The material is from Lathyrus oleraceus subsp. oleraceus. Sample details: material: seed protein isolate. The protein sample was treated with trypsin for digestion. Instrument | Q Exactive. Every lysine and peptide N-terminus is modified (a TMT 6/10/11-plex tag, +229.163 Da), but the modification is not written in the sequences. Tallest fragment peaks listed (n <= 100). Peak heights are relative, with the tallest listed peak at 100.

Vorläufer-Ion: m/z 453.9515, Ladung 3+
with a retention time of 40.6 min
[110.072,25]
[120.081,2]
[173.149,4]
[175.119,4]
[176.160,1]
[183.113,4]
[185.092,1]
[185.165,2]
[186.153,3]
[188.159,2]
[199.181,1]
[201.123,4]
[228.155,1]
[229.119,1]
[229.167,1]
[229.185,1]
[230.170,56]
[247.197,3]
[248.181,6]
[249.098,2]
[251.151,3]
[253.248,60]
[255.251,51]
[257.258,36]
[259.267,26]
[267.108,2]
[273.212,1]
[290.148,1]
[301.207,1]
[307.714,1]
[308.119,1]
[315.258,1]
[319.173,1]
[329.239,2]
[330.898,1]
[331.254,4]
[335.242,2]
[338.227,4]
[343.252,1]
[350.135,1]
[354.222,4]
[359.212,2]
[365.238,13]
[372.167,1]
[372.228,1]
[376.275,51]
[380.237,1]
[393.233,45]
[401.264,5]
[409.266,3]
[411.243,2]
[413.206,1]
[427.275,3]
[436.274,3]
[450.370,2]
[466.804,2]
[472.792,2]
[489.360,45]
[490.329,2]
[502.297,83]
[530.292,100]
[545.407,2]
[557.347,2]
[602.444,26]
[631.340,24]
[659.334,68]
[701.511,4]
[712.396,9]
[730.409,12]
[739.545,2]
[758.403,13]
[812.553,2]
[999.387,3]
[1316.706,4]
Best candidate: YHEVLLK, probability 50%; else YHEVIIK, probability 50%
Leucine and isoleucine cannot be told apart here.
Peak identities (best match):
- 110.072: immonium H
- 201.123: internal-EV-28
- 229.119: internal-EV
- 230.170: whole tag
- 249.098: internal-HE-18
- 267.108: internal-HE
- 365.238: a(1)
- 376.275: y(1)
- 393.233: b(1)
- 489.360: y(2)
- 502.297: a(2)
- 530.292: b(2)
- 602.444: y(3)
- 631.340: a(3)
- 659.334: b(3)
- 701.511: y(4)
- 730.409: a(4)
- 758.403: b(4)